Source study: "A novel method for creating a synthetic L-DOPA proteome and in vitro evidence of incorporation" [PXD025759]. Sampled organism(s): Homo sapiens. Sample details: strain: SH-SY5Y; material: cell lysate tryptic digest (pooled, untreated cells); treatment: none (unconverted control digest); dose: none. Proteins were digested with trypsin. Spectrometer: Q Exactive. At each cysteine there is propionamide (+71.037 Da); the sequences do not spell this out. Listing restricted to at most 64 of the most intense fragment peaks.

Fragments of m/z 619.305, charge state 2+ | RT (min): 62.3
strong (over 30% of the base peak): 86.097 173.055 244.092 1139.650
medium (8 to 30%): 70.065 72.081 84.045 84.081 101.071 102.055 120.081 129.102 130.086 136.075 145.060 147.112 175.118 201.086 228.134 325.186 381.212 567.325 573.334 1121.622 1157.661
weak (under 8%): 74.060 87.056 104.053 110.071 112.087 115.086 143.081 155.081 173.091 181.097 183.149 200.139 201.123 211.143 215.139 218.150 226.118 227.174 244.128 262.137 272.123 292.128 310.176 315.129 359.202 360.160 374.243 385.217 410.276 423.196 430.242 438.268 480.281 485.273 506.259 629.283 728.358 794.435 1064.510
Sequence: [Carbamyl]-EAAENSLVAYK
Match confidence: fairly confident
Molecular formula: C53H84N14O20
Theoretical neutral mass: 1236.5986 Da
Share of listed intensity explained: 45%
Bond coverage: 8 of 10
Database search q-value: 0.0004
From protein: 14-3-3 protein epsilon (YWHAE, P62258)
Residues: 143-153
Organism: Homo sapiens
Neutral mass: 1236.595 Da
Residues the ladder does not order: N5-L7
Marked peaks:
86.097 → imm(L/I)
173.055 → b1
244.092 → b2
147.112 → y1
136.075 → imm(Y)
72.081 → imm(V)
129.102 → y1-18
102.055 → imm(E)
145.060 → a1
84.081 → imm(K-17)
130.086 → y1-17
381.212 → y3
84.045 → imm(E-18)
310.176 → y2
315.129 → b3
480.281 → y4
87.056 → imm(N)
794.435 → y7
272.123 → internal AAE